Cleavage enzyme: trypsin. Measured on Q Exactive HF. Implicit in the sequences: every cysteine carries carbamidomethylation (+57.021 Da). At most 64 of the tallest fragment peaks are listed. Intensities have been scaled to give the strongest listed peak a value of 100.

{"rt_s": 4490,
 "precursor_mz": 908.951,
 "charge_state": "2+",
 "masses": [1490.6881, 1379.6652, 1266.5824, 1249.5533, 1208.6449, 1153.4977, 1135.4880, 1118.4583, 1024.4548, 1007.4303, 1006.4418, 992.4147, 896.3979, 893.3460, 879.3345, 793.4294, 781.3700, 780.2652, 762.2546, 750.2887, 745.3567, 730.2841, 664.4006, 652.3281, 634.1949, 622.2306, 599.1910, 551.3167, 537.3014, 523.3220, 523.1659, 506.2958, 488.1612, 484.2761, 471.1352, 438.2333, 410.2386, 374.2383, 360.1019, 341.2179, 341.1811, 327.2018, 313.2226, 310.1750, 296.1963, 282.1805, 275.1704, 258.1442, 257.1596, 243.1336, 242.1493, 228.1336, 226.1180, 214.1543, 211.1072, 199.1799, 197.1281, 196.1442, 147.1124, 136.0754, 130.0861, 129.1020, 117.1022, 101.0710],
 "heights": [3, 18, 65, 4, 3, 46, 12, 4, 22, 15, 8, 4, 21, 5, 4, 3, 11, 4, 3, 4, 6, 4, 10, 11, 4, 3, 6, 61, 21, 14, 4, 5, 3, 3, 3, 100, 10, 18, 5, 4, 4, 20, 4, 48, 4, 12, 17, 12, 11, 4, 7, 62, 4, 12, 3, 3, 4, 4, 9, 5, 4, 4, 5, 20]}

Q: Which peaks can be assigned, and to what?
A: y1 +K = 147.11; y2 +Q = 275.17; y3 +V = 374.24; y4 +Y = 537.30; y5 +D = 652.33; y6 +E = 781.37; y7 +D = 896.40; y8 +Q = 1024.45; y9 +E = 1153.50; y10 +L = 1266.58; y11 +I = 1379.67; b2 +(-17.03)-QV = 211.11; b3 +V = 310.18; b4 +Q = 438.23; b5 +I = 551.32; b6 +L = 664.40; y1-H2O = 129.10; y1-NH3 = 130.09; y2-H2O = 257.16; y2-NH3 = 258.14; y8-H2O = 1006.44; y8-NH3 = 1007.43; y9-H2O = 1135.49; y10-NH3 = 1249.55; y12-NH3 = 1490.69; y12-H2O(2+) = 745.36; a3 = 282.18; a4 = 410.24; a5 = 523.32; internal-QI-CO = 214.15; internal-VQ = 228.13; internal-QI = 242.15; internal-LE = 243.13; internal-VVQ = 327.20; internal-VQI = 341.22; internal-DED = 360.10; internal-QILE = 484.28; internal-QDED = 488.16; internal-DEDY = 523.17; immonium Q = 101.07; immonium Y = 136.08

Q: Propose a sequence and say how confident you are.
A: {"(-17.03)-QVVQILEQDEDYVQK": "near certain"}

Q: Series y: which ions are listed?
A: y1, y2, y3, y4, y5, y6, y7, y8, y9, y10 and y11.